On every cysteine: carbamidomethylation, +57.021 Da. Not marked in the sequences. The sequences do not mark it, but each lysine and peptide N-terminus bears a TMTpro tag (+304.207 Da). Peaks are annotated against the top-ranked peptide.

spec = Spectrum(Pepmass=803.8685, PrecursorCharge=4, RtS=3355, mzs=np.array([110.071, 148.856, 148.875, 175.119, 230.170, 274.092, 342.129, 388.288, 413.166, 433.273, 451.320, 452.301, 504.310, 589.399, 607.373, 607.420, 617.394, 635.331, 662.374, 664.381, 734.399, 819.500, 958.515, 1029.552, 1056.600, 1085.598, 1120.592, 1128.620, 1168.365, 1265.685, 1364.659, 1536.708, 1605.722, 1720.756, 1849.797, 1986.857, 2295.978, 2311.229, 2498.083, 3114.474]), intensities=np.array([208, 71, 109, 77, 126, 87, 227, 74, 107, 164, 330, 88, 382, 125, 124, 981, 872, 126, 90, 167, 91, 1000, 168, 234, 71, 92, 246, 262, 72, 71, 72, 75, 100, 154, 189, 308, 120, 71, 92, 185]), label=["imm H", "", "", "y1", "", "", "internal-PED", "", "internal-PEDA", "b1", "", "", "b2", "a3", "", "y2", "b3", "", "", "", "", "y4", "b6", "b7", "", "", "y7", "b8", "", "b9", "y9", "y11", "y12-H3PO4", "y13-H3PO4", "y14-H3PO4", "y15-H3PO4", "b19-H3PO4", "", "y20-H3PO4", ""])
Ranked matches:
- QAIPEDAVHEDS[Phospho]GDEDGEDPDKR	near certain
Bonds covered: 13 of 22
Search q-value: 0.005
Protein match: Histone deacetylase 2 (Hdac2, P70288)
Protein positions: 383-405
Organism: Mus musculus
Order taken from the database: P4-D6, E10-S12, G13-D14, E15-D16, G17-D19, P20-D21

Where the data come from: Source species: Mus musculus. Recorded for this sample: material: chondrocytes; extract: phosphopeptide enriched (Fe-NTA); fraction: 04. The sample was digested using trypsin. Recorded on Orbitrap Fusion Lumos.